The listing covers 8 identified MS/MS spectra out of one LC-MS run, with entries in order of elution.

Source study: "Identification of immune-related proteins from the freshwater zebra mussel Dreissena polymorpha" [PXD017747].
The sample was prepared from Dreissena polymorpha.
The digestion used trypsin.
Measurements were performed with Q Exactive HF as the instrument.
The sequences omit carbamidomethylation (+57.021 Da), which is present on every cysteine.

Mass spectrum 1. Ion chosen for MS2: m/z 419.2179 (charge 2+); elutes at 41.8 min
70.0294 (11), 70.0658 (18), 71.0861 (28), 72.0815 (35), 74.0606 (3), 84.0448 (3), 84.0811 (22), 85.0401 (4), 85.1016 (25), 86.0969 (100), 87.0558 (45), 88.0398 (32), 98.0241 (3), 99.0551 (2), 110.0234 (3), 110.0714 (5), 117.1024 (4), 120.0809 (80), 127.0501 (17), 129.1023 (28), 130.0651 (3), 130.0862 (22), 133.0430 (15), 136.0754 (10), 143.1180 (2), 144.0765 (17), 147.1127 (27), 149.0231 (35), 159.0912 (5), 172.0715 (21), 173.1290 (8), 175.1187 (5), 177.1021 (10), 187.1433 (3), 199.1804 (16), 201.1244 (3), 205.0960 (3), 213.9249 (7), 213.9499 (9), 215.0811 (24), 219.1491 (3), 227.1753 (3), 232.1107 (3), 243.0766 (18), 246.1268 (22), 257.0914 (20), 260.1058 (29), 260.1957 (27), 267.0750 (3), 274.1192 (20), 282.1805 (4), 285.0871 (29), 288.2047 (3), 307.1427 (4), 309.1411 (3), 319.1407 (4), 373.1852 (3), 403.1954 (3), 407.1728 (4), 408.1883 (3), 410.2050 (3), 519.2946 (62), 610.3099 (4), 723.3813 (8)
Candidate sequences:
1. NGFVCIK: highly likely
Organism: Dreissena polymorpha
Interpreted peaks: 72.08 (immonium V); 84.08 (immonium K-NH3); 86.10 (immonium L/I); 87.06 (a1); 120.08 (immonium F); 129.10 (y1-H2O); 130.09 (y1-NH3); 133.04 (immonium C(cam)); 144.08 (a2); 147.11 (y1); 172.07 (b2); 177.10 (GF-CO internal); 205.10 (GF internal); 232.11 (VC-CO internal); 246.13 (CI-CO internal); 260.11 (VC internal); 260.20 (y2); 274.12 (CI internal); 319.14 (b3); 403.20 (y3-NH3); 407.17 (FVC internal); 519.29 (y4); 723.38 (y6)

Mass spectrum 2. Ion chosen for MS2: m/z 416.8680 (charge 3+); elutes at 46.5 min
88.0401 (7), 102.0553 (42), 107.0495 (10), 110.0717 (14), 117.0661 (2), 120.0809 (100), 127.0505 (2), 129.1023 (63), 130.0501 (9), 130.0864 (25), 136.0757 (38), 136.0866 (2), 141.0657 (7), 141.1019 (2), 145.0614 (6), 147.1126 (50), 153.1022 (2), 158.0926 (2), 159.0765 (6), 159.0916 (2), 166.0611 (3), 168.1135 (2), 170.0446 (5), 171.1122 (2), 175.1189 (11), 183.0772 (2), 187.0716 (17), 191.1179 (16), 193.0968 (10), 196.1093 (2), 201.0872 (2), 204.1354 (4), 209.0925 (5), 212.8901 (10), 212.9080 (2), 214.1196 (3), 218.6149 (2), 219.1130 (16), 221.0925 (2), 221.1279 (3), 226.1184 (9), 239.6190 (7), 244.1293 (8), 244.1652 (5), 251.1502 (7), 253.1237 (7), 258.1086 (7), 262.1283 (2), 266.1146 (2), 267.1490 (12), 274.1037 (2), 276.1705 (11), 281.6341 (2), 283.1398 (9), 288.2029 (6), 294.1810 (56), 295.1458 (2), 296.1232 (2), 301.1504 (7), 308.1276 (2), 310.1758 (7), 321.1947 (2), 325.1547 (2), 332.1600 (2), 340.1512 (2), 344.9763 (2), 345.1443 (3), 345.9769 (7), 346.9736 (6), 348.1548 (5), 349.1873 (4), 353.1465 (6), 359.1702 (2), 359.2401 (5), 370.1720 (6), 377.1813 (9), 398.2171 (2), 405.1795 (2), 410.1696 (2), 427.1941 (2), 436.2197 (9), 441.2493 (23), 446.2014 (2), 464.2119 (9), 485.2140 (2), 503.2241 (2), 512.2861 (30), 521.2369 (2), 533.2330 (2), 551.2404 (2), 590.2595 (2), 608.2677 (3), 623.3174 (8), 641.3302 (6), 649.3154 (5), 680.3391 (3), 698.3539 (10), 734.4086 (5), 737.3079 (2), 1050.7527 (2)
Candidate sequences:
1. DKGYSGEAFFK: almost certain
Organism: Dreissena polymorpha
Interpreted peaks: 88.04 (a1); 102.06 (immonium E); 117.07 (SG-CO internal); 120.08 (immonium F); 127.05 (SG-H2O internal); 129.10 (y1-H2O); 130.09 (y1-NH3); 136.08 (immonium Y); 145.06 (SG internal); 147.11 (y1); 159.08 (GE-CO internal); 183.08 (EA-H2O internal); 187.07 (GE internal); 191.12 (AF-CO internal); 193.10 (GY-CO internal); 201.09 (EA internal); 219.11 (AF internal); 221.09 (GY internal); 221.13 (y3++); 226.12 (b2-H2O); 244.13 (b2); 258.11 (GEA internal); 267.15 (FF-CO internal); 274.10 (SGE internal); 276.17 (y2-H2O); 283.14 (b3-H2O); 294.18 (y2); 295.15 (FF internal); 296.12 (b6-NH3++); 301.15 (b3); 348.15 (EAF internal); 349.19 (KGY internal); 405.18 (GEAF internal); 436.22 (a4); 441.25 (y3); 446.20 (b4-H2O); 464.21 (b4); 512.29 (y4); 533.23 (b5-H2O); 551.24 (b5); 590.26 (b6-H2O); 608.27 (b6); 623.32 (y5-H2O); 641.33 (y5); 680.34 (y6-H2O); 698.35 (y6); 737.31 (b7)

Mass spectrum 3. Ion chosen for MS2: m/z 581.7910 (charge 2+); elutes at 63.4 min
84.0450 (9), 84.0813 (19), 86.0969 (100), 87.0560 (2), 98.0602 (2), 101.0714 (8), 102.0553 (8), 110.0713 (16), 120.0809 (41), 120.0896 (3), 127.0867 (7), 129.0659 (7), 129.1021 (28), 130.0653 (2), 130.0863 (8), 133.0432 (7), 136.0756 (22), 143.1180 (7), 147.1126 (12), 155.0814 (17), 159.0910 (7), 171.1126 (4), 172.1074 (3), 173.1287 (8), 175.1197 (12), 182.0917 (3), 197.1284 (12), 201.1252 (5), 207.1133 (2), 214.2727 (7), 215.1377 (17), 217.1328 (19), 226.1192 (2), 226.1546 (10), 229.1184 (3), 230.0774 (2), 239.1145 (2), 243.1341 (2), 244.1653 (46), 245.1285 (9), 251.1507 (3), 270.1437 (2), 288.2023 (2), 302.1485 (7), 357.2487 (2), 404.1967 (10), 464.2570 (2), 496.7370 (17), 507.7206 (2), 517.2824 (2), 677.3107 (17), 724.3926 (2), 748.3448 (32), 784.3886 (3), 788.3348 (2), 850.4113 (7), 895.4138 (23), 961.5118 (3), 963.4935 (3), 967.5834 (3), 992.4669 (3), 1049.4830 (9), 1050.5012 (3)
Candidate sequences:
1. IGPFACLCPK: almost certain
Organism: Dreissena polymorpha
Interpreted peaks: 84.08 (immonium K-NH3); 86.10 (immonium L/I); 120.08 (immonium F); 127.09 (GP-CO internal); 129.10 (y1-H2O); 130.09 (y1-NH3); 133.04 (immonium C(cam)); 143.12 (a2); 147.11 (y1); 155.08 (GP internal); 171.11 (b2); 217.13 (PF-CO internal); 226.15 (y2-H2O); 244.17 (y2); 245.13 (PF internal); 302.15 (GPF internal); 404.20 (y3); 496.74 (y8++); 517.28 (y4); 677.31 (y5); 748.34 (y6); 895.41 (y7); 992.47 (y8); 1049.48 (y9)

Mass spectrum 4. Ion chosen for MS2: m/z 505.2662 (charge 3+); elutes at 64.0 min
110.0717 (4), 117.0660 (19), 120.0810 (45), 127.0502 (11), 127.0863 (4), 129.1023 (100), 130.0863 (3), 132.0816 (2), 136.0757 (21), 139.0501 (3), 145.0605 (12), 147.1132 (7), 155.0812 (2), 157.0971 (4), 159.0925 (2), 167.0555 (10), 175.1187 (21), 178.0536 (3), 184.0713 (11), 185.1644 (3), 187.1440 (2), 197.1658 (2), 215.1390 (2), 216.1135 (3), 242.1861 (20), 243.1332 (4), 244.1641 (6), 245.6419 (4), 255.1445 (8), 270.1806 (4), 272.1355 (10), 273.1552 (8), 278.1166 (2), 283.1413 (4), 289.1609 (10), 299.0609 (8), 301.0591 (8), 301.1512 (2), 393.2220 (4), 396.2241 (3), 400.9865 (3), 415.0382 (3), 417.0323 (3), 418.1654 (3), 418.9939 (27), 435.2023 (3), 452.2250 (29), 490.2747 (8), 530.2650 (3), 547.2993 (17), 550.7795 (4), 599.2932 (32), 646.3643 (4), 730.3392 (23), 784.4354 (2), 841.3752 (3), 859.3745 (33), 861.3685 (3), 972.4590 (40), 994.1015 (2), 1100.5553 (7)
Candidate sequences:
1. GSGVLKIEMFYNR: almost certain
Interpreted peaks: 117.07 (a2); 120.08 (immonium F); 127.05 (b2-H2O); 129.10 (GV-CO internal); 136.08 (immonium Y); 145.06 (b2); 157.10 (GV internal); 175.12 (y1); 184.07 (b3-H2O); 215.14 (IE-CO internal); 242.19 (LK internal); 243.13 (IE internal); 270.18 (GVL internal); 272.14 (y2-NH3); 273.16 (a4); 283.14 (b4-H2O); 289.16 (y2); 301.15 (b4); 396.22 (b5-H2O); 435.20 (y3-NH3); 452.23 (y3); 550.78 (y8++); 599.29 (y4); 730.34 (y5); 859.37 (y6); 972.46 (y7); 1100.56 (y8)

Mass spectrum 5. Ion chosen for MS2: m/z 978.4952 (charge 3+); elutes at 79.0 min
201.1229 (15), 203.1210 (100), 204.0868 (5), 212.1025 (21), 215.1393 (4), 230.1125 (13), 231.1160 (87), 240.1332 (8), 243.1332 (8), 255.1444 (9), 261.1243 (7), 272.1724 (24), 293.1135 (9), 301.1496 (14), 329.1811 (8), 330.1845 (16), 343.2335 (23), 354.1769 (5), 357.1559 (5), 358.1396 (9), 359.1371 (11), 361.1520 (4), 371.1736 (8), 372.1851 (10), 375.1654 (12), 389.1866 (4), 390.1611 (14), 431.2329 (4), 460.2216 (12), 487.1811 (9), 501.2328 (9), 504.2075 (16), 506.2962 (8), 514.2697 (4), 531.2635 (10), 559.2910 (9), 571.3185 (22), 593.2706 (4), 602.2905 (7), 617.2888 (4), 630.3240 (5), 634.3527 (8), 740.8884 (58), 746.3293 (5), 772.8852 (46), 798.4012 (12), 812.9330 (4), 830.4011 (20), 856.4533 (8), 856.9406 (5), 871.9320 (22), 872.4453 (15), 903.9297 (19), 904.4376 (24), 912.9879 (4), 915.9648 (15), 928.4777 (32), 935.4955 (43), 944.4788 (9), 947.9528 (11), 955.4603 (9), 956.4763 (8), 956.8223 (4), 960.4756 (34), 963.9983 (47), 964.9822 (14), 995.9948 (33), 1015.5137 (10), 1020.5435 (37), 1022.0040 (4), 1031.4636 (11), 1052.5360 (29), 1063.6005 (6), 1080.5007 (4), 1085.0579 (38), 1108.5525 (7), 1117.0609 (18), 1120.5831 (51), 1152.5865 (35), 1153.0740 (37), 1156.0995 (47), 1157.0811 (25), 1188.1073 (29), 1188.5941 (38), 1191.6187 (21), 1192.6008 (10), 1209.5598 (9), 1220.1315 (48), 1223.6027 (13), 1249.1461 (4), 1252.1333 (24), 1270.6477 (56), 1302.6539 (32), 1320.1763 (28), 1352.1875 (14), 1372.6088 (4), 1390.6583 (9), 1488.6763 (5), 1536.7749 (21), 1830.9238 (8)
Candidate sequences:
1. MVVTGAAAEIALFDACNPREM[Oxidation]TIAIPR: almost certain
Organism: Dreissena polymorpha
Interpreted peaks: 203.12 (a2); 230.11 (TGA internal); 231.12 (b2); 255.14 (y2-NH3); 272.17 (y2); 301.15 (TGAA internal); 329.18 (VTGA internal); 330.18 (b3); 431.23 (b4); 559.29 (b6); 630.32 (b7); 740.89 (y13-CH4SO++); 772.89 (y13++); 830.40 (b9); 871.93 (y15-CH4SO++); 903.93 (y15++); 904.44 (y15++ isotope); 928.48 (y8-H2O); 960.48 (y16++); 964.00 (y17-CH4SO++); 995.99 (y17++); 1020.54 (y18-CH4SO++); 1052.54 (y18++); 1085.06 (y19-CH4SO++); 1108.55 (y19-NH3++); 1117.06 (y19++); 1120.58 (y20-CH4SO++); 1152.59 (y20++); 1156.10 (y21-CH4SO++); 1188.11 (y21++); 1191.62 (y22-CH4SO++); 1220.13 (y23-CH4SO++); 1223.60 (y22++); 1252.13 (y23++); 1270.65 (y24-CH4SO++); 1302.65 (y24++); 1320.18 (y25-CH4SO++); 1352.19 (y25++)
Likely also present: NPYEIEFFPNM[Oxidation]PDNFKPGFGAYPVK [z=3] - 212.10 (b2); 343.23 (y3); 375.17 (b3); 504.21 (b4); 506.30 (y4); 617.29 (b5); 634.35 (y6); 935.50 (y9); 1063.60 (y10); 1536.77 (y14)

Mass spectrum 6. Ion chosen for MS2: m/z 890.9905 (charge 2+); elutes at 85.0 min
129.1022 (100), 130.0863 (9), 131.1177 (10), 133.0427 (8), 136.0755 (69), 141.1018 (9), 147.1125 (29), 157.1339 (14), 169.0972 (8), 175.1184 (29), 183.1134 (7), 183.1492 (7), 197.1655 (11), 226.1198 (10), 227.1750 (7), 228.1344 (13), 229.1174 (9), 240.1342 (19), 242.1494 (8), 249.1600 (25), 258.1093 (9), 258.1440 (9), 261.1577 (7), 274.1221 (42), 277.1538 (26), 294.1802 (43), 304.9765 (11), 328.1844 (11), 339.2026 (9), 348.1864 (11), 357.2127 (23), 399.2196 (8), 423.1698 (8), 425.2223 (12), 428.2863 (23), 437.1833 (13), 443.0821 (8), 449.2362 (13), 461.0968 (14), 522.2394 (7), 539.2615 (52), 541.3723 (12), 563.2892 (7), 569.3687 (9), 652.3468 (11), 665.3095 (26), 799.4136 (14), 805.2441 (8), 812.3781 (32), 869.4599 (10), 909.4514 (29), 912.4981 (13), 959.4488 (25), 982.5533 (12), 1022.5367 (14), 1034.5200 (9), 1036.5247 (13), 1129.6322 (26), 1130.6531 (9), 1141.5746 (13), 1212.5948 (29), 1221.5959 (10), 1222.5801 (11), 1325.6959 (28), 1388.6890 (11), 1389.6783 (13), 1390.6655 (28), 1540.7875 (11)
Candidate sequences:
1. KLDVLANDLFINMFK: almost certain
Interpreted peaks: 129.10 (y1-H2O); 130.09 (y1-NH3); 147.11 (y1); 277.15 (y2-NH3); 294.18 (y2); 328.18 (LDV internal); 339.20 (b3-H2O); 357.21 (b3); 399.22 (DVLA internal); 425.22 (y3); 522.24 (y4-NH3); 539.26 (y4); 541.37 (a5); 569.37 (b5); 652.35 (y5); 799.41 (y6); 869.46 (b8); 912.50 (y7); 982.55 (b9); 1129.63 (b10); 1141.57 (y9); 1212.59 (y10); 1325.70 (y11)

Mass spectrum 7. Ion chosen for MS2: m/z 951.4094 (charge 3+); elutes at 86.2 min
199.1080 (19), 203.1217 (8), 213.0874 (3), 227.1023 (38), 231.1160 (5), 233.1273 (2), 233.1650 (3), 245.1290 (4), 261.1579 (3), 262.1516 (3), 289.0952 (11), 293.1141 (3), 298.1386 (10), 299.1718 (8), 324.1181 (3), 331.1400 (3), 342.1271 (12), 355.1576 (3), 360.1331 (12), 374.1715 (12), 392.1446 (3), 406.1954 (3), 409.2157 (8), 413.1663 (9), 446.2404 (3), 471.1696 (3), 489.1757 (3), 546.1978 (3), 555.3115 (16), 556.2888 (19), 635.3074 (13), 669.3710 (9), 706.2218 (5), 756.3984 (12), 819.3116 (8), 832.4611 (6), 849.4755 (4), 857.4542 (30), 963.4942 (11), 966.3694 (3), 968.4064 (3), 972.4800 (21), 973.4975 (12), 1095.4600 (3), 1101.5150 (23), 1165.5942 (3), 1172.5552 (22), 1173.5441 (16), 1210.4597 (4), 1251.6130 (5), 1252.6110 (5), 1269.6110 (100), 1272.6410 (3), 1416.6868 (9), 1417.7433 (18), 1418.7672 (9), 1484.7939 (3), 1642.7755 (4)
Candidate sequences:
1. CQAEGCLFEDPEFPAEDTSIFFSR: almost certain
Organism: Dreissena polymorpha
Interpreted peaks: 199.11 (PE-CO internal); 213.09 (DP internal); 227.10 (PE internal); 233.17 (LF-CO internal); 245.13 (y2-NH3); 261.16 (LF internal); 262.15 (y2); 289.10 (b2); 298.14 (PAE internal); 342.13 (b3-H2O); 360.13 (b3); 374.17 (PEF internal); 392.14 (FED internal); 409.22 (y3); 413.17 (PAED internal); 471.17 (b4-H2O); 489.18 (b4); 546.20 (b5); 556.29 (y4); 635.31 (y11++); 669.37 (y5); 706.22 (b6); 756.40 (y6); 819.31 (b7); 857.45 (y7); 966.37 (b8); 972.48 (y8); 1101.52 (y9); 1172.56 (y10); 1210.46 (b10); 1251.61 (y11-H2O); 1252.61 (y11-H2O isotope); 1269.61 (y11); 1416.69 (y12); 1642.78 (y14)

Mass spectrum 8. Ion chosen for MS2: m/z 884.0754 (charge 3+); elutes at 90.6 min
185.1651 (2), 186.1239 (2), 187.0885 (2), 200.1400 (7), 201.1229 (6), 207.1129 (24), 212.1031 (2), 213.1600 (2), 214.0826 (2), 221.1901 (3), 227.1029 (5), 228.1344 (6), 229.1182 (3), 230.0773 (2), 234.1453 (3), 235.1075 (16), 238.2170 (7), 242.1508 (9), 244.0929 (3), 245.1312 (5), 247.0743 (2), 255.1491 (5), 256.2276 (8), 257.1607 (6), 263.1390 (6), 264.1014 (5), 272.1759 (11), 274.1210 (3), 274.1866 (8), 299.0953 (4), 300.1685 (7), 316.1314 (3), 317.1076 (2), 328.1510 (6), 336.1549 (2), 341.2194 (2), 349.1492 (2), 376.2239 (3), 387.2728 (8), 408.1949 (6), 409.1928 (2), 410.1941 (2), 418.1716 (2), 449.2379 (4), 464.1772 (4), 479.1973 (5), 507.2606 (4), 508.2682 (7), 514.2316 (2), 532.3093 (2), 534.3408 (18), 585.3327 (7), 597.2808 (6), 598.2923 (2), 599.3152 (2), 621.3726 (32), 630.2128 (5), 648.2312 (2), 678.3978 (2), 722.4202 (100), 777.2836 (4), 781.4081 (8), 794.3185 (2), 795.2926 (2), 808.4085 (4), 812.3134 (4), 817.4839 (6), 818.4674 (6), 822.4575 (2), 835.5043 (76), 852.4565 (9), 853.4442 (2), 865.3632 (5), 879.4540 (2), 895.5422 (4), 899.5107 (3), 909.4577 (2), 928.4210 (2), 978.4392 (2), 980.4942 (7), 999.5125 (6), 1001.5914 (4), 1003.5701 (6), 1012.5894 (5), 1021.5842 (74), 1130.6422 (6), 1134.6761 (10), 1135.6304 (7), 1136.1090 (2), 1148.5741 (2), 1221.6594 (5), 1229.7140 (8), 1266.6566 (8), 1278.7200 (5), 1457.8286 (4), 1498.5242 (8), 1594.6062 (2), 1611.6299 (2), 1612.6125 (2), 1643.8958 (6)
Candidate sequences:
1. GDGSFSNFGDADDSGSLWLTSFIVR: almost certain
Organism: Dreissena polymorpha
Interpreted peaks: 185.17 (IV-CO internal); 201.12 (SL internal); 207.11 (SF-CO internal); 213.16 (IV internal); 230.08 (b3); 235.11 (SF internal); 244.09 (GDA internal); 257.16 (y2-NH3); 272.18 (LW-CO internal); 274.19 (y2); 299.10 (b4-H2O); 300.17 (LW internal); 317.11 (b4); 336.15 (TSF internal); 349.15 (FSN internal); 387.27 (y3); 449.24 (LTSF internal); 464.18 (b5); 534.34 (y4); 621.37 (y5); 648.23 (b7-NH3); 722.42 (y6); 794.32 (b8-H2O); 795.29 (b8-NH3); 835.50 (y7); 1003.57 (y8-H2O); 1021.58 (y8); 1134.68 (y9); 1278.72 (y11); 1498.52 (b16-H2O); 1611.63 (b17-H2O); 1612.61 (b17-NH3)